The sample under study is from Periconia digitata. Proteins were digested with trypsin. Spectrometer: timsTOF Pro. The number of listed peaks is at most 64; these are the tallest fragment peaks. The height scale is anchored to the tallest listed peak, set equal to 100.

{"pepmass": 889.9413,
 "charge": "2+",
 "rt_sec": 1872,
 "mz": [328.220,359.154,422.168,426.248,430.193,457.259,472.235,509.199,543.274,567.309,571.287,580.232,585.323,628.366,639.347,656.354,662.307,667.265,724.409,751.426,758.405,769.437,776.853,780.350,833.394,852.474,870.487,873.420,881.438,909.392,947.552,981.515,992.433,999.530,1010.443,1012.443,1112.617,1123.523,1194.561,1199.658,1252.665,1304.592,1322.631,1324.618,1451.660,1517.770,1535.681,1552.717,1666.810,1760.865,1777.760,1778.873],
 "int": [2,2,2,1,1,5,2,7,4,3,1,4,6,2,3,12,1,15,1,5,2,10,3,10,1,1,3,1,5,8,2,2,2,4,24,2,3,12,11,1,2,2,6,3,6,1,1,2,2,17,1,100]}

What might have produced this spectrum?
LLTEQAITELSASC[+57.0215]DK
Confidence: high

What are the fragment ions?
- 422.168: y3
- 509.199: y4
- 580.232: y5
- 667.265: y6
- 780.350: y7
- 909.392: y8
- 1010.443: y9
- 1123.523: y10
- 1194.561: y11
- 1322.631: y12
- 1451.660: y13
- 1552.717: y14
- 776.853: y14²⁺
- 833.394: y15²⁺
- 328.220: b3
- 457.259: b4
- 585.323: b5
- 656.354: b6
- 769.437: b7
- 870.487: b8
- 999.530: b9
- 1112.617: b10
- 1199.658: b11
- 1517.770: b14
- 992.433: y9-H2O
- 1304.592: y12-H2O
- 1535.681: y14-NH3
- 567.309: b5-H2O
- 751.426: b7-H2O
- 852.474: b8-H2O
- 981.515: b9-H2O
- 1252.665: b12-H2O
- 628.366: a6
- 881.438: prec-NH3²⁺
- 1778.873: prec
- 359.154: internal TEQ
- 430.193: internal TEQA
- 472.235: internal LTEQ

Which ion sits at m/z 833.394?
The annotation at m/z 833.394 is y15²⁺, which stands for the last 15 residues (LTEQAITELSASCDK), charge 2+.